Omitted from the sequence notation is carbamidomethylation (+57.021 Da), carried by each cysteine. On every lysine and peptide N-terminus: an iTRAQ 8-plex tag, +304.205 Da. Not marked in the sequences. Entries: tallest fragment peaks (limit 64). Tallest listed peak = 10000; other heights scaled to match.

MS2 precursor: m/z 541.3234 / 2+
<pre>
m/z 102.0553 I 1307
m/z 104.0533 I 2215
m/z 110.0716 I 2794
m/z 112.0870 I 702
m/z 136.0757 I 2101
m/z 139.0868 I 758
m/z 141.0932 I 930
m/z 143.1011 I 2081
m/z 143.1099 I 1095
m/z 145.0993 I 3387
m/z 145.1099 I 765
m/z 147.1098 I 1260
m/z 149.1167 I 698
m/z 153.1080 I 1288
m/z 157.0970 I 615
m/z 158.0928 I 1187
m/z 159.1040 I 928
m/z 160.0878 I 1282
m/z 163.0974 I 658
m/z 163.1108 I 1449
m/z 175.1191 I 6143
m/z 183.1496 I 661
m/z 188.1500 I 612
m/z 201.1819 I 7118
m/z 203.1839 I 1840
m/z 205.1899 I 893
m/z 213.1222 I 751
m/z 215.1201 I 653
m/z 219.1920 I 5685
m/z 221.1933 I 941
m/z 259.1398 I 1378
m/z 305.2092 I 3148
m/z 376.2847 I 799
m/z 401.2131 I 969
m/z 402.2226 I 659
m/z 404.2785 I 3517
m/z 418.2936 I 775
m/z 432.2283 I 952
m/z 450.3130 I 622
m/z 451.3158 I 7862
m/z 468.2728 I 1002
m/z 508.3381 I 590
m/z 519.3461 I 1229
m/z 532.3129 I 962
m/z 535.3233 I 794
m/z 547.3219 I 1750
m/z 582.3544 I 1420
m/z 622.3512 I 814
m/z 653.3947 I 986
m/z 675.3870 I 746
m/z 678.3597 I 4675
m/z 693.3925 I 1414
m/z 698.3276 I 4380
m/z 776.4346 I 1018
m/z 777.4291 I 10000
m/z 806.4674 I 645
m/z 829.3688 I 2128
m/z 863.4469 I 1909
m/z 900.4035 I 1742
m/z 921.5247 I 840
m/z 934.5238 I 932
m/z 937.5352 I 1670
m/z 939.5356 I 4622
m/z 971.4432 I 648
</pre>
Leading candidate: VMSAITR (firm, 99%)
Modifications: only the fixed ones
Molecular formula: C39[13C]7H84N13[15N]O13S
Backbone bonds with an ion: 6 of 6
Protein's organism: Penaeus vannamei
Measured neutral mass: 1080.632 Da
Order not shown by the fragments: none
Matched peaks: 104.0533 = immonium M, 112.0870 = immonium R-17, 158.0928 = y1-17, 175.1191 = y1, 259.1398 = y2-17, 376.2847 = a1, 404.2785 = b1, 532.3129 = p-18(2+), 535.3233 = b2, 547.3219 = y5, 622.3512 = b3, 675.3870 = b4-18, 678.3597 = y6, 693.3925 = b4, 806.4674 = b5
Likely co-fragmented peptide: YDDMAAAMK, 3+, precursor 541.95. Ions: 451.3158 = y1, 582.3544 = y2, 653.3947 = y3, 698.3276 = b3, 829.3688 = b4, 900.4035 = b5, 971.4432 = b6

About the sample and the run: The sample comes from Penaeus vannamei. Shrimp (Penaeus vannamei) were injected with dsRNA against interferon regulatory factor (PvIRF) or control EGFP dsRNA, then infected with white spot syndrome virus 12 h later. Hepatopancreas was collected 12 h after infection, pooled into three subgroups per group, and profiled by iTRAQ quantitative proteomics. Digestion was done with trypsin. Which instrument? Q Exactive HF.